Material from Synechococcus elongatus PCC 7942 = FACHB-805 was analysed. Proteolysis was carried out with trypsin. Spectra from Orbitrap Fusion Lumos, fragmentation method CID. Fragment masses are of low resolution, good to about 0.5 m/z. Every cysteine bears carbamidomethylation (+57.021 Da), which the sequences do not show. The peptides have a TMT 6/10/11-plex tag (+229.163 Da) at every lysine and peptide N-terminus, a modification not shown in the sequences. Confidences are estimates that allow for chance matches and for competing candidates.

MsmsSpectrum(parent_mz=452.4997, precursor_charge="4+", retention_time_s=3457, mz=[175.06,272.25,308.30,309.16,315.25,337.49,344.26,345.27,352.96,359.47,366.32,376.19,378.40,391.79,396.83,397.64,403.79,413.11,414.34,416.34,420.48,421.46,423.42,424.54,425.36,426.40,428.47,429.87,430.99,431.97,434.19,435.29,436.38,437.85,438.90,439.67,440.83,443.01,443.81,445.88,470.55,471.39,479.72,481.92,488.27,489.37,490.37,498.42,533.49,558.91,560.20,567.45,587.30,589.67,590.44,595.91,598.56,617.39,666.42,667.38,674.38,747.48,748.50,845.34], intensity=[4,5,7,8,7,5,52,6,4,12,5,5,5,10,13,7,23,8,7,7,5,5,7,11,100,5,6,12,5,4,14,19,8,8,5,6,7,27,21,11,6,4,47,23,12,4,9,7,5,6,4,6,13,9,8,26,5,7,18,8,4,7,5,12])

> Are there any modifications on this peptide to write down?
None.

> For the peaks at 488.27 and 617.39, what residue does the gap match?
Difference 129.12, in line with glutamate (E) (residue mass 129.04).

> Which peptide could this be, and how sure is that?
EEEGGNLGYKPR
Confidence: 99%

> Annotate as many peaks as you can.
{"175.06": "y1", "272.25": "y2", "396.83": "y4 2+", "425.36": "y5 2+", "479.72": "b7 2+", "481.92": "y6 2+", "488.27": "b2", "489.37": "b2 13C", "567.45": "y8 2+", "589.67": "b9 2+", "595.91": "y9 2+", "617.39": "b3", "674.38": "b4", "845.34": "b6"}

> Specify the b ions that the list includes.
b2, b3, b4, b6, b7 and b9.